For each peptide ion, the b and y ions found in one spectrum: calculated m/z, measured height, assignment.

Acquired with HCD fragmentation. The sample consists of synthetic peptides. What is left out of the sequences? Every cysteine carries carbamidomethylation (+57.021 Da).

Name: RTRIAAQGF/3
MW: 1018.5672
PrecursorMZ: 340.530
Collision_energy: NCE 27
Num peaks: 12
166.086 613 y1
207.632 54 b3(2+)
223.108 180 y2
264.174 9 b4(2+)
299.693 81 b5(2+)
335.211 606 b6(2+)
399.241 845 b7(2+)
414.257 334 b3
427.751 999 b8(2+)
432.240 10 y8(2+)
598.378 12 b5
669.415 46 b6

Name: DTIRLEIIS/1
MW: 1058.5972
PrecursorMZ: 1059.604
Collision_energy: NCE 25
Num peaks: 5
486.267 109 b4
728.394 260 b6
841.478 134 b7
944.578 999 y8
954.562 743 b8

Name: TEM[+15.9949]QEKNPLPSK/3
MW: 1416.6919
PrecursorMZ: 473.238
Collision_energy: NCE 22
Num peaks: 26
147.113 38 y1
231.098 282 b2
234.145 34 y2
271.171 269 y5(2+)
328.192 71 y6(2+)
331.198 630 y3
378.133 20 b3
382.168 68 b6(2+)
392.240 57 y7(2+)
439.190 217 b7(2+)
444.282 42 y4
456.761 32 y8(2+)
487.716 211 b8(2+)
506.192 31 b4
520.790 72 y9(2+)
541.334 426 y5
544.258 78 b9(2+)
592.784 7 b10(2+)
594.308 999 y10(2+)
635.234 101 b5
655.377 107 y6
658.829 296 y11(2+)
763.329 105 b6
783.472 5 y7
877.372 141 b7
1087.509 9 b9

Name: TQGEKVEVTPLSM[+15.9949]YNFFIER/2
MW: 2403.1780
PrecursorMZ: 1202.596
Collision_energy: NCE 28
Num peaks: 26
175.119 198 y1
230.114 205 b2
287.135 106 b3
304.162 144 y2
416.178 348 b4
417.246 129 y3
544.273 303 b5
564.314 145 y4
643.341 885 b6
711.382 35 y5
772.384 526 b7
825.425 133 y6
871.452 938 b8
972.500 999 b9
988.489 96 y7
995.011 296 y16(2+)
1059.532 98 y17(2+)
1088.043 337 y18(2+)
1135.524 54 y8
1152.073 36 y19(2+)
1182.636 110 b11
1222.556 153 y9
1432.693 986 y11
1533.741 530 y12
1632.809 158 y13
1761.852 179 y14

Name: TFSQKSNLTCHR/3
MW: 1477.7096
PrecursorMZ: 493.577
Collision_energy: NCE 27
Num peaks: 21
175.119 31 y1
236.608 9 y3(2+)
249.123 117 b2
287.132 19 y4(2+)
312.178 25 y2
336.155 4 b3
343.674 12 y5(2+)
444.211 13 y7(2+)
453.738 3 b8(2+)
472.209 95 y3
508.259 96 y8(2+)
572.288 40 y9(2+)
573.256 129 y4
615.804 999 y10(2+)
686.340 30 y5
689.338 125 y11(2+)
793.384 26 b7
800.383 37 y6
887.415 86 y7
906.468 8 b8
1015.510 33 y8

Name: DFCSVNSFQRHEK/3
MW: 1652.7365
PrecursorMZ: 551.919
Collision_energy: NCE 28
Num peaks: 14
147.113 66 y1
207.111 9 y3(2+)
263.103 98 b2
276.155 9 y2
422.725 19 y6(2+)
423.133 40 b3
466.241 18 y7(2+)
523.262 85 y8(2+)
572.797 114 y9(2+)
616.313 490 y10(2+)
696.328 999 y11(2+)
754.323 138 b12(2+)
844.442 13 y6
1045.517 16 y8

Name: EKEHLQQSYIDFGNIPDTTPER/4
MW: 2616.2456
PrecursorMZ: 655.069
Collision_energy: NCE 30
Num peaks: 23
175.119 134 y1
258.145 27 b2
387.187 26 b3
401.214 87 y3
408.198 324 y7(2+)
502.262 53 y4
524.246 23 b4
572.275 67 b9(2+)
603.310 287 y5
623.807 28 y11(2+)
628.817 42 b10(2+)
637.330 98 b5
686.331 252 b11(2+)
718.337 200 y6
759.865 63 b12(2+)
765.389 72 b6
787.377 31 y20(3+)
788.376 99 b13(2+)
815.389 999 y7
845.397 143 b14(2+)
1099.538 29 y10
1143.543 27 b9
1256.627 49 b10

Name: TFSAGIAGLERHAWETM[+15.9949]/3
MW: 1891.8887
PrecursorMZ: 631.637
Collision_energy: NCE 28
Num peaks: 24
166.053 227 y1
249.123 478 b2
267.101 293 y2
336.155 88 b3
396.144 52 y3
582.223 109 y4
623.288 119 y10(2+)
653.260 16 y5
658.806 143 y11(2+)
715.348 65 y12(2+)
743.859 302 y13(2+)
749.383 20 b14(2+)
779.378 206 y14(2+)
790.319 38 y6
813.905 192 b15(2+)
818.441 20 b9
822.894 999 y15(2+)
864.429 33 b16(2+)
896.428 73 y16(2+)
946.420 38 y7
1075.463 55 y8
1188.547 14 y9
1245.568 85 y10
1316.605 99 y11

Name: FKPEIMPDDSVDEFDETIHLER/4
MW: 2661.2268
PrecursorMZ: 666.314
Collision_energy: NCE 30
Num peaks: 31
175.119 146 y1
276.171 165 b2
277.656 28 y4(2+)
304.162 138 y2
417.246 261 y3
449.243 120 y7(2+)
501.576 27 y12(3+)
506.757 230 y8(2+)
554.305 528 y4
580.291 419 y9(2+)
615.350 281 b5
639.622 542 y16(3+)
644.812 211 y10(2+)
667.389 199 y5
683.302 70 y17(3+)
702.326 999 y11(2+)
746.391 351 b6
751.860 210 y12(2+)
768.436 233 y6
795.376 168 y13(2+)
796.362 85 y20(3+)
852.889 151 y14(2+)
897.479 185 y7
910.403 137 y15(2+)
958.929 456 y16(2+)
1012.506 392 y8
1073.497 74 b9
1159.574 216 y9
1160.529 234 b10
1288.617 65 y10
1403.644 154 y11

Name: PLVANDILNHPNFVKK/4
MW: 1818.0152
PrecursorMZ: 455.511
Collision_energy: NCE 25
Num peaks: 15
147.113 60 y1
211.144 141 b2
275.208 35 y2
310.213 102 b3
318.197 43 y5(2+)
381.250 542 b4
403.908 32 y10(3+)
435.253 110 y7(2+)
492.275 237 y8(2+)
495.293 88 b5
548.817 999 y9(2+)
605.359 114 y10(2+)
610.320 520 b6
662.872 53 y11(2+)
732.440 104 y6